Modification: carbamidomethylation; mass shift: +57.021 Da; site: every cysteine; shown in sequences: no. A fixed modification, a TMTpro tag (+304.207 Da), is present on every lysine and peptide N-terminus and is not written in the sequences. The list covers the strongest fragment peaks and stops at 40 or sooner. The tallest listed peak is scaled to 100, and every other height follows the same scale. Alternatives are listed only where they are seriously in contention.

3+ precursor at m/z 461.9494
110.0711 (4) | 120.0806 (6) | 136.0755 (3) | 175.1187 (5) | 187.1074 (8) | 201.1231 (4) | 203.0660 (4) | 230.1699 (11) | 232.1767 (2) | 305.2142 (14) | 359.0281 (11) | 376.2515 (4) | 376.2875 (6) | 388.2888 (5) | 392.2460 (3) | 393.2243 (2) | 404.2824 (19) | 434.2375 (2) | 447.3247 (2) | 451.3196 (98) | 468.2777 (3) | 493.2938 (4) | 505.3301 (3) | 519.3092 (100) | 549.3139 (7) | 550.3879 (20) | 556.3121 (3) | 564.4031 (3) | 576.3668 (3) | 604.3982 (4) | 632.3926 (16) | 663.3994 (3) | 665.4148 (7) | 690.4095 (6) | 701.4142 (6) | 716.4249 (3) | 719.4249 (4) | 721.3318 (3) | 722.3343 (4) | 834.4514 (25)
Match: VDISDVK, near certain, 99%
PTMs: only the fixed ones; Explained intensity: 74%; Backbone bonds with an ion: 6 of 6; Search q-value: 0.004; Protein's organism: Mus musculus; Precursor neutral mass: 1382.826 Da; Stretches of unproven order: none
Annotated peaks: 519.3092 b2 | 451.3196 y1 | 834.4514 b5 | 550.3879 y2 | 404.2824 b1 | 632.3926 b3 | 305.2142 whole tag | 665.4148 y3 | 701.4142 b4-H2O | 376.2875 a1 | 604.3982 a3 | 719.4249 b4 | 201.1231 IS internal | 203.0660 SD internal

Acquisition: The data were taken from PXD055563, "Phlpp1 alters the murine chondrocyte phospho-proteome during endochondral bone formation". This one is from Mus musculus. The sample: material: chondrocytes; extract: total protein (unenriched); fraction: 04. Proteins were proteolysed with trypsin. The instrument used was Orbitrap Fusion Lumos.